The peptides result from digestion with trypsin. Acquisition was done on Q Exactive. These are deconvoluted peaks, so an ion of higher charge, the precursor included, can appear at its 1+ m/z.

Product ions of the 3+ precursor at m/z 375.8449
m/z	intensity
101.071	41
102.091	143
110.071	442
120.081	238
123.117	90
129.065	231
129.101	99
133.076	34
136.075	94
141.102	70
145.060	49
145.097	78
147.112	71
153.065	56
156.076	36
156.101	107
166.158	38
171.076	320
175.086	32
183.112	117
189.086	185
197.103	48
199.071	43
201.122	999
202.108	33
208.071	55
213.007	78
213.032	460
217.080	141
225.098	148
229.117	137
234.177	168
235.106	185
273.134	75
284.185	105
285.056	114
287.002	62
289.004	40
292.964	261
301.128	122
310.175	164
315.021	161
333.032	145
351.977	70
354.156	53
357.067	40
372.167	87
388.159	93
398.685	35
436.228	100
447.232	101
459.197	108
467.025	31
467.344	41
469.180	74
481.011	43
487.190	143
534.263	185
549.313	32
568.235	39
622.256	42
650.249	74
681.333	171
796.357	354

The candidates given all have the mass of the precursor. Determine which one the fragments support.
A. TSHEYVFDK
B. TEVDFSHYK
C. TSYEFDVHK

Answer: B, TEVDFSHYK. A count of matched b and y ions gives 2 for A, 7 for B and 2 for C.

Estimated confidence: firm, 98%
Assignments:
110.071  Imm-H
120.081  Imm-F
129.101  y1-H2O
136.075  Imm-Y
147.112  y1
310.175  y2
354.156  internal-FSH-H2O
372.167  internal-FSH
388.159  internal-SHY
398.685  y6²⁺
447.232  y3
487.190  internal-DFSH
534.263  y4
681.333  y5
796.357  y6